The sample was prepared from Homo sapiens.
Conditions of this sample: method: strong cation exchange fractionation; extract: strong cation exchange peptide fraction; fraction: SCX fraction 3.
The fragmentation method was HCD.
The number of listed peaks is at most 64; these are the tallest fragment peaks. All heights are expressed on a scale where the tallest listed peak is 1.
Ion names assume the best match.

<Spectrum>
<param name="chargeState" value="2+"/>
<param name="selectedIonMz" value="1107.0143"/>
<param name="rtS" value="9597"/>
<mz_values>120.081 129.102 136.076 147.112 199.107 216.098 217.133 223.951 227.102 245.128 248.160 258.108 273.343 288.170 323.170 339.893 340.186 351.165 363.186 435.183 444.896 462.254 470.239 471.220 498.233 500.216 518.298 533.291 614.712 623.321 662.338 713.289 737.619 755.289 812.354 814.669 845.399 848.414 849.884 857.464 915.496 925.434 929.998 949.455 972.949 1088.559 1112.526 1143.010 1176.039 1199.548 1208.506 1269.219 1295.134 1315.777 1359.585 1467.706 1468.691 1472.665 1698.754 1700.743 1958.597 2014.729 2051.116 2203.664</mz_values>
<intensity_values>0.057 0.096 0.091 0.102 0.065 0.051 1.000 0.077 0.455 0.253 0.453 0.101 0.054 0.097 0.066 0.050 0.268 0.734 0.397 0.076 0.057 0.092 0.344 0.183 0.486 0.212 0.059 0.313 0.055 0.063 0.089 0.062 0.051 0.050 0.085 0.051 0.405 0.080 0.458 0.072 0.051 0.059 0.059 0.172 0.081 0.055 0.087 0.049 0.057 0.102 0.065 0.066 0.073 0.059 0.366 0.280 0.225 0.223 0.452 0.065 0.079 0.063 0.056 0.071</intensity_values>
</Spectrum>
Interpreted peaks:
  120.081 immonium F
  129.102 y1-H2O+
  136.076 immonium Y
  147.112 y1+
  199.107 int PE-CO
  217.133 int PF-CO
  227.102 int PE
  245.128 int PF
  248.160 y2+
  340.186 int PEL
  351.165 b4-NH3+
  363.186 y3+
  462.254 y4+
  471.220 int PFPE
  498.233 b5-NH3+
  500.216 int PELC(+57.02)
  533.291 y5+
  662.338 y6+
  848.414 y7+
  849.884 y14++
  949.455 y8+
  1112.526 y9+
  1199.548 y10+
  1359.585 y11+
  1472.665 y12+
  1698.754 y14+
Call: QAAPFPELC(+57.02)SYTWEAVDTK
Estimated confidence: 0.99
Formula: C100H145N23O32S | Precursor mass error: -0.3 ppm | Matched intensity: 68% | Backbone bonds with an ion: 13 of 18 | From protein: Cation-independent mannose-6-phosphate receptor (IGF2R, P11717) | Residues: 41-59 | Observed mass: 2212.014 Da